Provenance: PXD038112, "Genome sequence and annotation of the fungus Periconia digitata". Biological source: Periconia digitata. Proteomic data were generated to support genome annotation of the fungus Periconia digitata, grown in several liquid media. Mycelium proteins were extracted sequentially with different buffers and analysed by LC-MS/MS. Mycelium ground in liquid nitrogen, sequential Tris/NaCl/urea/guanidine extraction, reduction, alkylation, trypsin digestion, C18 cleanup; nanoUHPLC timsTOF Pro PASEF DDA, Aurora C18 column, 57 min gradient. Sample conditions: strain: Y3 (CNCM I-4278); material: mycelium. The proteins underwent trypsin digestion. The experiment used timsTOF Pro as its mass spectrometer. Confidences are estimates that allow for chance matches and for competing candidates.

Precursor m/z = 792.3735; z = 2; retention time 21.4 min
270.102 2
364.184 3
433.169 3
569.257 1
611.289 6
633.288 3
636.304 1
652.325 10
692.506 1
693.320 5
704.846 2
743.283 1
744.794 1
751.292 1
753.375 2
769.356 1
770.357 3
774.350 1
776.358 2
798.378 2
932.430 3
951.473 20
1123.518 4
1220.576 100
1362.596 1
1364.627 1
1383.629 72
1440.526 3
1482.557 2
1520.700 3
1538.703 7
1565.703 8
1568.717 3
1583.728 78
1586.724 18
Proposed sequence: SIYPGDPTTPGYTSK (probable)
Monoisotopic mass: 1582.7515 Da
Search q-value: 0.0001
Protein match: Uncharacterized protein (PDIGIT_LOCUS12450, A0A9W4UQT6)
Taxon: Periconia digitata
Cleavage: one end was not made by the enzyme
Order taken from the database: S1-I2, G5-D6, P7-T8, P10-K15
Annotation: b3 at 364.184, internal YPGD at 433.169, internal PGDPTT at 569.257, b6 at 633.288, y6 at 652.325, y7 at 753.375, b9 at 932.430, y9 at 951.473, y11 at 1123.518, y12 at 1220.576, y13 at 1383.629